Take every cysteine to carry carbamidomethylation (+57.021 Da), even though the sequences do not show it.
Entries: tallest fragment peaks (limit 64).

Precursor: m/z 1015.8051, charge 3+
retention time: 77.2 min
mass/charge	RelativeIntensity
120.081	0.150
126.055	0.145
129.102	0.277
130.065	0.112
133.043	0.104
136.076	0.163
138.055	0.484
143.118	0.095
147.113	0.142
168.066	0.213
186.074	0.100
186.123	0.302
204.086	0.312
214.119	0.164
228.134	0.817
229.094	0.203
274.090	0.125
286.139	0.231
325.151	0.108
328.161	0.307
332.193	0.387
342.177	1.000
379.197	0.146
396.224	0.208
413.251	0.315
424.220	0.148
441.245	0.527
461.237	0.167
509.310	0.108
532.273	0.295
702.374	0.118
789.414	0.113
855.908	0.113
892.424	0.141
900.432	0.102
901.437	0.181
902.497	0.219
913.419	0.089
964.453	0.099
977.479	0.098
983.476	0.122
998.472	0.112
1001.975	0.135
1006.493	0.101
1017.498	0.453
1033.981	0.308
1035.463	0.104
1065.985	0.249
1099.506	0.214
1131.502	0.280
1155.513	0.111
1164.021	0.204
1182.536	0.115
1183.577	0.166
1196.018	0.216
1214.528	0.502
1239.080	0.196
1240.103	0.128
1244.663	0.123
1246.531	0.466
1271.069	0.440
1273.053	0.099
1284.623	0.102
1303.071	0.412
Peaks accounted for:
m/z 147.113: y1 +K
m/z 332.193: y3 +GQ
m/z 461.237: y4 +E
m/z 532.273: y5 +A
m/z 702.374: y7 +GI
m/z 789.414: y8 +S
m/z 902.497: y9 +L
m/z 1244.663: y12 +RAD
m/z 855.908: y16²⁺
m/z 913.419: y17²⁺ +D
m/z 1065.985: y20²⁺ +GM[Oxidation]T
m/z 1131.502: y21²⁺ +M
m/z 1196.018: y22²⁺ +E
m/z 1246.531: y23²⁺ +T
m/z 1303.071: y24²⁺ +L
m/z 228.134: b2 +LN
m/z 342.177: b3 +N
m/z 441.245: b4 +V
m/z 129.102: y1-H2O
m/z 1033.981: y20-CH4SO²⁺
m/z 325.151: b3-NH3
m/z 424.220: b4-NH3
m/z 1164.021: b21-NH3²⁺
m/z 413.251: a4
m/z 186.123: internal NV-CO
m/z 214.119: internal NV
m/z 229.094: internal NN
m/z 328.161: internal NNV
m/z 120.081: F immonium
Best hit: LNNVLTEMGM[Oxidation]TDM[Oxidation]FGDRADLSGIAEGQK
ID confidence: highly likely
Other contenders: LNNVLTEM[Oxidation]GMTDM[Oxidation]FGDRADLSGIAEGQK, less likely
Positional isomers that this scan does not fully resolve.
Mass error: +1.5 ppm | Backbone bonds with an ion: 17 of 27 | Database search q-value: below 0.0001 | Source protein: Thyroxine-binding globulin (LOC127375470, A0A8P4KNY5) | Observed mass: 3044.393 Da

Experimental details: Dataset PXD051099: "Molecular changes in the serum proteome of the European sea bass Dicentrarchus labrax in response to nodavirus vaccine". The material is from Dicentrarchus labrax. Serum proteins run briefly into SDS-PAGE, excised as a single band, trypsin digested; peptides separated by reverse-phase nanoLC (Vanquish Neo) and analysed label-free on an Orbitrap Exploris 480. Conditions of this sample: material: blood serum. Digestion of the proteins employed trypsin. Spectra were acquired on Orbitrap Exploris 480.